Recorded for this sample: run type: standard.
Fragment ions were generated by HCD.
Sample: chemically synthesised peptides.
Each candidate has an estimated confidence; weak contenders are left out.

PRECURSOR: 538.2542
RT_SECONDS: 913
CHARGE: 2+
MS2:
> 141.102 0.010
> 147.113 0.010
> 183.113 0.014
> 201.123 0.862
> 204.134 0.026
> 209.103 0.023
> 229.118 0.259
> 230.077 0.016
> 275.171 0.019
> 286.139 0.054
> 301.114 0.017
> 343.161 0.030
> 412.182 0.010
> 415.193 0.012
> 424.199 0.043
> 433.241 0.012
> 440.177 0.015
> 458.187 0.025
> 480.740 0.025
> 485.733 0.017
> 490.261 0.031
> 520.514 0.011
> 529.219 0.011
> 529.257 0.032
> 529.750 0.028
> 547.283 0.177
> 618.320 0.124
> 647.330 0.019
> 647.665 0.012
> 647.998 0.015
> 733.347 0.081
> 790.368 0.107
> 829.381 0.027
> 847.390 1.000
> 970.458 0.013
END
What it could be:
#1 DIGGDAGGGTAGK (high)
Molecular formula: C42H70N14O19
Mass error: -0.3 ppm
Measured neutral mass: 1074.494 Da
Residues the ladder does not order: G9-T10
Peak assignments:
  147.113 y_1 +K
  204.134 y_2 +G
  275.171 y_3 +A
  433.241 y_5 +GT
  490.261 y_6 +G
  547.283 y_7 +G
  618.320 y_8 +A
  733.347 y_9 +D
  790.368 y_10 +G
  847.390 y_11 +G
  424.199 y_11²⁺
  480.740 y_12²⁺ +I
  229.118 b_2 +DI
  286.139 b_3 +G
  343.161 b_4 +G
  458.187 b_5 +D
  829.381 y_11-H2O
  415.193 y_11-H2O²⁺
  440.177 b_5-H2O
  201.123 a_2
  230.077 internal GGD
  301.114 internal GGDA